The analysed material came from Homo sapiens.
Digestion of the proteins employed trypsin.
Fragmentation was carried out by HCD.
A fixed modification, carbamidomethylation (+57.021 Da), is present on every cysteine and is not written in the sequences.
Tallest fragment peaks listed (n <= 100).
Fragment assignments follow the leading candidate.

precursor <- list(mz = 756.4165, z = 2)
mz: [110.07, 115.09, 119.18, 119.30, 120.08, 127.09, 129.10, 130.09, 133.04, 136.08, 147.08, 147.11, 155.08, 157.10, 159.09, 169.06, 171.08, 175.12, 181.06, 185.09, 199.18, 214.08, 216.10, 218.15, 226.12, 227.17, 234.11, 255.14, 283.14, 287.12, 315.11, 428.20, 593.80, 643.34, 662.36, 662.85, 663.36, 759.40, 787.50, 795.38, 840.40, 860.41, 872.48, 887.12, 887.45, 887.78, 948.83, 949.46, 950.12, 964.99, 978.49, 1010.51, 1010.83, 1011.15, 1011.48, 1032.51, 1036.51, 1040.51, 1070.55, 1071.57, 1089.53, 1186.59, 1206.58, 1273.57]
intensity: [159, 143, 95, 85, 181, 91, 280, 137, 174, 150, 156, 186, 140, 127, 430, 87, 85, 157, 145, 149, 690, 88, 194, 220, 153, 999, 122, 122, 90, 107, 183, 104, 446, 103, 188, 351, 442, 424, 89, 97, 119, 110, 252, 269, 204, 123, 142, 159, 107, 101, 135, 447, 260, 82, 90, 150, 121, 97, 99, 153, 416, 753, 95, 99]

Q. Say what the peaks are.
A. y_1 +K at 147.11, y_2 +A at 218.15, y_7 at 759.40, y_8 +L at 872.48, y_9 +C at 1032.51, y_10 +G at 1089.53, y_11 +P at 1186.59, y_11++ at 593.80, y_12++ +V at 643.34, b_2 +IL at 227.17, y_1-H2O at 129.10, y_1-NH3 at 130.09, a_2 at 199.18, int(PGC) at 315.11, imm C(cam) at 133.04

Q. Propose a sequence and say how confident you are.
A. ILVPGCLGNQLEAK (0.99)

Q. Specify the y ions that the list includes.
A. y1, y2, y7, y8, y9, y10, y11 and y12.

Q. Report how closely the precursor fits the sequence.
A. Compared with the calculated m/z (756.4162), the error amounts to +0.5 ppm.

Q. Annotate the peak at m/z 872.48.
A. Peak m/z 872.48 -> y_8: the last 8 residues (LGNQLEAK), charge 1+.